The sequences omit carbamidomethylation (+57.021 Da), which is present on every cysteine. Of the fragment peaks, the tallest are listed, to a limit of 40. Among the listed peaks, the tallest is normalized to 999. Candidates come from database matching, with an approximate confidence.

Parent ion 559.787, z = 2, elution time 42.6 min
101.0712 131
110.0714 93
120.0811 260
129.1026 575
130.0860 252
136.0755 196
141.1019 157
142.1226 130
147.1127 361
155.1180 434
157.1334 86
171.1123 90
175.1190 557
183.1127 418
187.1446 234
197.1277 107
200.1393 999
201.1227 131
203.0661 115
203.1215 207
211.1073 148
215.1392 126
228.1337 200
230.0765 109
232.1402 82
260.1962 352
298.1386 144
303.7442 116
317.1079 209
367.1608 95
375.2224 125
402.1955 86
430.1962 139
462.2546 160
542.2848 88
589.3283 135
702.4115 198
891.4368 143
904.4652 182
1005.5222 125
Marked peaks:
* 147.1127 = y_1
* 260.1962 = y_2
* 375.2224 = y_3
* 462.2546 = y_4
* 891.4368 = y_8
* 228.1337 = b_2
* 430.1962 = b_4
* 129.1026 = y_1-H2O
* 130.0860 = y_1-NH3
* 211.1073 = b_2-NH3
* 298.1386 = b_3-NH3
* 200.1393 = a_2
* 402.1955 = a_4
* 317.1079 = int(SDN)
Matches:
  NLSDNLSDLK 99%
Modified residues: none
Formula: C46H79N13O19
Explained intensity: 46%
Bond coverage: 6 of 9
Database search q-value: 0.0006
Measured neutral mass: 1117.559 Da
Residues whose order the peaks leave open: N1-L2, S3-D4, N5-L6

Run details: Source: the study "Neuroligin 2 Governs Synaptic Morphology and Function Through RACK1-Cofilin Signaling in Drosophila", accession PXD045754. Source organism: Drosophila melanogaster. Conditions of this sample: extract: affinity pull-down. Enzyme used for proteolysis: trypsin. How were the spectra acquired? On Q Exactive, using HCD.